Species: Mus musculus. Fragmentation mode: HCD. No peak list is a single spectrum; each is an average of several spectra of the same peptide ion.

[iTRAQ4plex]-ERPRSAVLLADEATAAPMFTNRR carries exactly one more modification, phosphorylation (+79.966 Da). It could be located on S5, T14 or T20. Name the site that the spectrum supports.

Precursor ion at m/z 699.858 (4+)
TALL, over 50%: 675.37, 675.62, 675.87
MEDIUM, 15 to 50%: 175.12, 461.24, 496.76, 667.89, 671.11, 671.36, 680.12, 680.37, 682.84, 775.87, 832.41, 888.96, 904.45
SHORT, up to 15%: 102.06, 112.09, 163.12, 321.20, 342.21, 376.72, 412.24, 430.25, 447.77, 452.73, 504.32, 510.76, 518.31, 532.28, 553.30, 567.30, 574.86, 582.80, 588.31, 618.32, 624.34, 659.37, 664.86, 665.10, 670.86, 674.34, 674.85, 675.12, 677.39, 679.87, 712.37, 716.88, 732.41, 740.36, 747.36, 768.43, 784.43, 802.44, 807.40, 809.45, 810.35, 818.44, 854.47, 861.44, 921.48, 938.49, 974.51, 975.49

S5 carries the modification: [iTRAQ4plex]-ERPRS[Phospho]AVLLADEATAAPMFTNRR. Fits S5, not T14: y12^2+ at 682.84, y14^2+ at 775.87 and y15^2+ at 832.41. Agreement with y8^2+ at 496.76, y12^2+ at 682.84 and y14^2+ at 775.87 is found for S5 but not for T20.

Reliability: confident
Peak labels: 175.12 y1, 496.76 y8^2+, 532.28 y9^2+, 582.80 y10^2+, 618.32 y11^2+, 682.84 y12^2+, 740.36 y13^2+, 775.87 y14^2+, 832.41 y15^2+, 888.96 y16^2+, 430.25 b2, 342.21 b4^2+, 510.76 b7^2+, 567.30 b8^2+, 716.88 b11^2+, 807.40 y6-NH3, 975.49 y8-NH3, 376.72 b5-H3PO4^2+, 518.31 b8-H3PO4^2+, 574.86 b9-H3PO4^2+, 667.89 b11-H3PO4^2+, 732.41 b12-H3PO4^2+, 818.44 b14-H3PO4^2+, 675.37 prec-H3PO4^4+, 747.36 internal PMFTNR, 102.06 Imm-E, 112.09 Imm-R-NH3, 675.62 prec-H3PO4^4+ isotope, 675.87 prec-H3PO4^4+ 2nd isotope